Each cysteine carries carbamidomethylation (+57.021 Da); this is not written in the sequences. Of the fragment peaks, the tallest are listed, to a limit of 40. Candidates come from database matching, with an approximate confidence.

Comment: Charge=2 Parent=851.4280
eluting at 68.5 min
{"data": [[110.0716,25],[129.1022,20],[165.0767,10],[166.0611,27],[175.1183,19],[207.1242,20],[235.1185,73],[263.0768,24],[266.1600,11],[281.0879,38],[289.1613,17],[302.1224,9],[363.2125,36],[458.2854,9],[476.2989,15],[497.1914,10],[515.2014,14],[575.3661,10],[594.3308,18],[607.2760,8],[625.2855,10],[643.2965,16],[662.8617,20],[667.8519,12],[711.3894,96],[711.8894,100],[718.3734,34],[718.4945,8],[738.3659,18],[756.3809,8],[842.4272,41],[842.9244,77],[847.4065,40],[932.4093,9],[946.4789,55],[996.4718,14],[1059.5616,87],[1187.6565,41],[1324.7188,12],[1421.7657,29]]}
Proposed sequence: [Formyl]-HDPHKLVEGCLVGGR [90%]
Monoisotopic mass: 1700.8417 Da | Bond coverage: 10 of 14 | Source protein: NADH dehydrogenase [ubiquinone] flavoprotein 1, mitochondrial (Ndufv1, Q91YT0) | Position in protein: 133-147 | Organism: Mus musculus | Observed mass: 1700.841 Da | Order taken from the database: G9-V12
Annotated peaks: 110.0716 (immonium H), 166.0611 (b1), 175.1183 (y1), 207.1242 (internal PH-CO), 235.1185 (internal PH), 263.0768 (b2-H2O), 266.1600 (internal HK), 281.0879 (b2), 289.1613 (y3), 363.2125 (internal PHK), 476.2989 (internal PHKL), 497.1914 (b4-H2O), 515.2014 (b4), 575.3661 (internal PHKLV), 594.3308 (y11(2+)), 625.2855 (b5-H2O), 643.2965 (b5), 662.8617 (y12(2+)), 711.3894 (y13(2+)), 711.8894 (y13(2+) 13C), 718.3734 (y7), 738.3659 (b6-H2O), 756.3809 (b6), 842.4272 (parent-H2O(2+)), 842.9244 (parent-NH3(2+)), 847.4065 (y8), 946.4789 (y9), 1059.5616 (y10), 1187.6565 (y11), 1324.7188 (y12), 1421.7657 (y13)

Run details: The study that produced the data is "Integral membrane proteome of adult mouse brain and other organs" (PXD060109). The sample analysed here came from Mus musculus. Sample conditions: genotype: wild type; material: heart; extract: integral membrane fraction (carbonate-extracted); time: adult. Digestion of the proteins employed trypsin.